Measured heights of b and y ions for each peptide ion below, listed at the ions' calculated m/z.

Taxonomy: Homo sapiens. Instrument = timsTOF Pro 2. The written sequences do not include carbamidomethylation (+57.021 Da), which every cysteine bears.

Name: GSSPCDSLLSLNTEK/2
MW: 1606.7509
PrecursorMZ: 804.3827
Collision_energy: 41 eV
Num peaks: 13
276.155 743 y2
377.203 801 y3
491.246 719 y4
604.330 958 y5
691.235 512 b7
691.362 495 y6
804.319 157 b8
804.446 999 y7
917.530 867 y8
1004.562 669 y9
1119.589 619 y10
1279.620 272 y11
1376.673 165 y12

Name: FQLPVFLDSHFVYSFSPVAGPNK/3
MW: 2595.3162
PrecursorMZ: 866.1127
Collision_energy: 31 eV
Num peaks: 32
261.156 261 y2
276.134 341 b2
389.218 212 b3
415.230 162 y4
486.267 187 y5
486.271 244 b4
583.796 164 y11²⁺
585.340 69 b5
666.343 272 b11²⁺
682.388 96 y7
715.877 203 b12²⁺
732.408 254 b6
769.420 146 y8
797.409 228 b13²⁺
818.910 229 y15²⁺
840.925 249 b14²⁺
845.492 37 b7
876.423 276 y16²⁺
914.459 78 b15²⁺
916.489 309 y9
957.975 389 b16²⁺
960.519 151 b8
1003.521 149 y10
1056.036 123 y19²⁺
1104.560 999 y20²⁺
1161.102 327 y21²⁺
1166.584 108 y11
1168.591 144 b21²⁺
1184.610 258 b10
1225.613 229 b22²⁺
1265.652 176 y12
1412.721 180 y13

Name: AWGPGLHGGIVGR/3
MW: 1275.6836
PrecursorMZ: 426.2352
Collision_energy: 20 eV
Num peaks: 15
258.124 207 b2
331.209 247 y3
348.201 205 y7²⁺
404.743 142 y8²⁺
433.254 202 y9²⁺
444.293 168 y4
469.219 100 b5
481.780 375 y10²⁺
510.291 999 y11²⁺
523.283 145 b11²⁺
558.336 123 y6
603.331 390 y12²⁺
695.395 396 y7
808.479 24 y8
865.500 98 y9

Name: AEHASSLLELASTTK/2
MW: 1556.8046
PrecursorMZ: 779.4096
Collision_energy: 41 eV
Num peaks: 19
248.160 418 y2
338.146 624 b3
409.183 383 b4
436.240 327 y4
496.215 418 b5
507.277 999 y5
583.247 392 b6
620.361 241 y6
696.331 344 b7
749.404 452 y7
809.415 228 b8
862.488 258 y8
938.458 215 b9
975.572 547 y9
1051.542 108 b10
1062.604 151 y10
1122.579 215 b11
1149.636 146 y11
1220.673 220 y12

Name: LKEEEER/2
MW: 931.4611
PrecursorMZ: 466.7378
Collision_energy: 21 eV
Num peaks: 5
304.162 879 y2
433.204 390 y3
562.247 382 y4
691.289 999 y5
819.384 343 y6

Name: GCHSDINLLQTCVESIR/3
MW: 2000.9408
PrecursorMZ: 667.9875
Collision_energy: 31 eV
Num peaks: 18
375.235 417 y3
432.716 553 y7²⁺
449.198 587 b8²⁺
496.745 667 y8²⁺
504.278 540 y4
505.740 323 b9²⁺
553.287 540 y9²⁺
557.177 519 b5
603.346 315 y5
670.261 608 b6
763.377 999 y6
784.304 765 b7
857.880 349 b15²⁺
864.424 370 y7
897.388 230 b8
992.483 353 y8
1010.472 519 b9
1105.567 459 y9

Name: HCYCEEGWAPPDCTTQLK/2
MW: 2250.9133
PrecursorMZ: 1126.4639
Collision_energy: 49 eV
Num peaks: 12
461.160 514 b3
489.303 999 y4
621.191 275 b4
750.233 391 b5
750.381 521 y6
879.276 746 b6
936.297 536 b7
962.461 326 y8
1059.514 898 y9
1122.377 702 b8
1130.551 572 y10
1193.414 311 b9

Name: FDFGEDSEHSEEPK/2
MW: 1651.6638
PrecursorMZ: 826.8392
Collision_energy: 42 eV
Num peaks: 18
244.166 999 y2
263.103 680 b2
373.208 421 y3
410.171 336 b3
589.283 383 y5
596.235 315 b5
711.262 438 b6
726.342 272 y6
798.294 289 b7
855.384 378 y7
927.337 391 b8
942.416 264 y8
1057.443 47 y9
1151.428 85 b10
1186.486 319 y10
1243.507 327 y11
1409.513 285 b12
1505.603 264 y13

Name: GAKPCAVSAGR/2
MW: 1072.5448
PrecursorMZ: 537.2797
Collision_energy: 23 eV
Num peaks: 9
303.178 981 y3
390.210 762 y4
489.278 595 y5
514.244 704 b5
560.315 999 y6
585.281 889 b6
684.350 745 b7
771.382 618 b8
842.419 606 b9

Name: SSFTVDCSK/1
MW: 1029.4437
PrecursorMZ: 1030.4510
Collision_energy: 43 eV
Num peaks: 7
394.175 741 y3
423.187 967 b4
509.202 999 y4
608.271 666 y5
637.283 677 b6
709.319 806 y6
856.387 559 y7

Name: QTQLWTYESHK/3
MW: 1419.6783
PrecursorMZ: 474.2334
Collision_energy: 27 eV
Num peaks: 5
371.204 490 y3
471.256 698 b4
663.310 999 y5
764.357 434 y6
950.437 269 y7

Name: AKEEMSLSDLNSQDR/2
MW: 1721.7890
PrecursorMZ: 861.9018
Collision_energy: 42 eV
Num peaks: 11
458.225 147 b4
589.265 441 b5
619.279 411 y5
732.363 629 y6
789.381 756 b7
847.390 999 y7
876.413 117 b8
934.422 461 y8
1047.506 411 y9
1104.524 304 b10
1134.539 385 y10